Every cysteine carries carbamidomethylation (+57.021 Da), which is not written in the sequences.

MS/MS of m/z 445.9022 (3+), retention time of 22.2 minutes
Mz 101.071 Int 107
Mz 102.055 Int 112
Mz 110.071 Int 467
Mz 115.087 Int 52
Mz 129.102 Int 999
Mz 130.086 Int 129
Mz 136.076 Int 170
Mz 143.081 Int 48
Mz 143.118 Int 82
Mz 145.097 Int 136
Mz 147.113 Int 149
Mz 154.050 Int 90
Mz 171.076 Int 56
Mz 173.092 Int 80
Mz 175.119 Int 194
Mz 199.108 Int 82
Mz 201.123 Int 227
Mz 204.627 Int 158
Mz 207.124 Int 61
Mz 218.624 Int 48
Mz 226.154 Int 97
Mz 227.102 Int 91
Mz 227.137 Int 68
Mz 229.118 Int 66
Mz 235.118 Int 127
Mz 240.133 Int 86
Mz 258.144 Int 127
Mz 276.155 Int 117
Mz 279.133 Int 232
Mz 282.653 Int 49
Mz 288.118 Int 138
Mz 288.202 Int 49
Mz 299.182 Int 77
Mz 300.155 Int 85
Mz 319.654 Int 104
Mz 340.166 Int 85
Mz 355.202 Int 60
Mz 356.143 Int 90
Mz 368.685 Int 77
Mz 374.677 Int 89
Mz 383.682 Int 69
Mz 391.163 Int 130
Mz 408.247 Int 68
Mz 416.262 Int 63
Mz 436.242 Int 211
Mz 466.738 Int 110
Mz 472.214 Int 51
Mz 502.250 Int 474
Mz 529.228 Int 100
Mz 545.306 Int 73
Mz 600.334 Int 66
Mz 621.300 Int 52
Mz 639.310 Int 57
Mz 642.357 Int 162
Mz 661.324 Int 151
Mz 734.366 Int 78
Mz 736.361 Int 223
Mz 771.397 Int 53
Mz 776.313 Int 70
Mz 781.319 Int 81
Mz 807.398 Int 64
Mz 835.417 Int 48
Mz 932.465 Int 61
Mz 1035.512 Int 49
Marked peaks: y1-H2O = 129.102; y4 = 502.250; immonium H = 110.071; y6 = 736.361; y1 = 147.113; int. TAD = 288.118; y1-NH3 = 130.086; y2-H2O = 258.144; y2 = 276.155; immonium E = 102.055; int. PEE = 356.143; int. ADL = 300.155; y6^2 = 368.685; b6 = 600.334; y7 = 807.398; y5 = 639.310; y5-H2O = 621.300; y9 = 1035.512
Peptide candidates:
1. KTADLAPHPEEK (0.99)
PTMs: none
Theoretical neutral mass: 1334.6830 Da
Matched intensity: 44%
Bonds covered: 7 of 11
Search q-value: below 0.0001
Species: Homo sapiens
Neutral mass: 1334.685 Da
Likely interfering peptide: RGEEGHDPKEPEQLR [z=4] - y1 = 175.119; y2 = 288.202; y3 = 416.262; b4 = 472.214; y4 = 545.306; y5 = 642.357; y6 = 771.397; b7 = 781.319

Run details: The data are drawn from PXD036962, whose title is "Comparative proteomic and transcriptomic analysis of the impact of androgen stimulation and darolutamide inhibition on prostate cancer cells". Organism: Homo sapiens. Recorded for this sample: strain: VCaP; material: prostate cancer cell line. The enzyme used for digestion was trypsin. MS instrument: Q Exactive Plus | fragmentation: HCD.